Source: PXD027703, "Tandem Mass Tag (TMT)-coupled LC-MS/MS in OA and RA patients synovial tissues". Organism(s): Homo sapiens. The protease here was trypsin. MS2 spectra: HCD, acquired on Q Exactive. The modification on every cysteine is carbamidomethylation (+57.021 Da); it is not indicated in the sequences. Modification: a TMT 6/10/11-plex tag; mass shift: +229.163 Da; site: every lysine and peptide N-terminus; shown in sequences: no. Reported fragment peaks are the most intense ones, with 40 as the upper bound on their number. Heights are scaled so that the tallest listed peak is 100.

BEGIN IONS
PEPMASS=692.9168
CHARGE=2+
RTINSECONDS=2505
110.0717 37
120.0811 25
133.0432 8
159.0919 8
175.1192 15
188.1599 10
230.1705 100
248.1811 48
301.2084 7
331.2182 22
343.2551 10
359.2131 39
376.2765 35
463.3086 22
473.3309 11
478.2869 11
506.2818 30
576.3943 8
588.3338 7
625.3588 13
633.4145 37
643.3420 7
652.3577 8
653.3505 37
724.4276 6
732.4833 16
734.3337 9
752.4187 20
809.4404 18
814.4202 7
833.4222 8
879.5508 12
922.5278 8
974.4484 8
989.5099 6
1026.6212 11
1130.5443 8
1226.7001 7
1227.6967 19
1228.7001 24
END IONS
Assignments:
m/z 120.08: imm(F)
m/z 230.17: cleaved tag
m/z 331.22: a1
m/z 359.21: b1
m/z 376.28: y1
m/z 463.31: y2
m/z 478.29: a2
m/z 506.28: b2
m/z 576.39: y3
m/z 625.36: a3
m/z 633.41: y4
m/z 653.35: b3
m/z 724.43: a4
m/z 732.48: y5
m/z 752.42: b4
m/z 809.44: b5
m/z 879.55: y6
m/z 922.53: b6
m/z 1026.62: y7
Peptide call: EFFVGLSK
How sure: 0.99
Close rivals: none in contention
PTMs: only the fixed ones
Chemical formula: C61[13C]8H107N11[15N]2O16
Mass error: +1.6 ppm
Matched intensity: 63%
Cleavages seen: 7 of 7
Observed mass: 1383.819 Da